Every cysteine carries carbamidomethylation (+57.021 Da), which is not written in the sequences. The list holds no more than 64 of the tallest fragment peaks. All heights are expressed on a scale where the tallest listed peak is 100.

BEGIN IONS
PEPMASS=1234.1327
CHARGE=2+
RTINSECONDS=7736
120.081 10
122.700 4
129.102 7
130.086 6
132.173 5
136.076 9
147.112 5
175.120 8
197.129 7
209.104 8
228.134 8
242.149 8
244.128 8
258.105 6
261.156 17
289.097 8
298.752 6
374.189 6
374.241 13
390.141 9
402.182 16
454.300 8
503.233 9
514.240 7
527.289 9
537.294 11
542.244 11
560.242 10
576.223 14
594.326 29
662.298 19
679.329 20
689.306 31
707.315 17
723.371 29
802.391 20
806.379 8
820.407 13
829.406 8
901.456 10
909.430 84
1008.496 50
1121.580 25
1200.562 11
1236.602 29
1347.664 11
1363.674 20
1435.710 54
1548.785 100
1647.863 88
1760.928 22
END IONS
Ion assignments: 147.112 -> y1+, 261.156 -> y2+, 374.241 -> y3+, 537.294 -> y4+, 594.326 -> y5+, 723.371 -> y6+, 909.430 -> y8+, 1008.496 -> y9+, 1121.580 -> y10+, 1236.602 -> y11+, 1435.710 -> y13+, 1548.785 -> y14+, 1647.863 -> y15+, 1760.928 -> y16+, 707.315 -> b7+, 820.407 -> b8+, 129.102 -> y1-H2O+, 130.086 -> y1-NH3+, 244.128 -> y2-NH3+, 1347.664 -> y12-NH3+, 576.223 -> b6-H2O+, 689.306 -> b7-H2O+, 802.391 -> b8-H2O+, 901.456 -> b9-H2O+, 228.134 -> internal LN, 242.149 -> internal AGL, 289.097 -> internal CAG, 390.141 -> internal GTCA, 402.182 -> internal CAGL, 120.081 -> Imm-F, 136.076 -> Imm-Y
Interpretation: FGTCAGLIVLAQDIVGEEGYLNK [very strong, 99%]
PTMs: only the fixed ones; Elemental formula: C110H175N27O35S; Precursor mass error: +1.8 ppm; Bonds covered: 14 of 22; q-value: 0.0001; Neutral mass: 2466.251 Da

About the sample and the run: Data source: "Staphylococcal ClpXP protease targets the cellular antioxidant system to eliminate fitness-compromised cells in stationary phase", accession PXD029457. Organism of origin: Staphylococcus aureus. The enzyme used for digestion was trypsin. Instrument of acquisition: Orbitrap Fusion Lumos.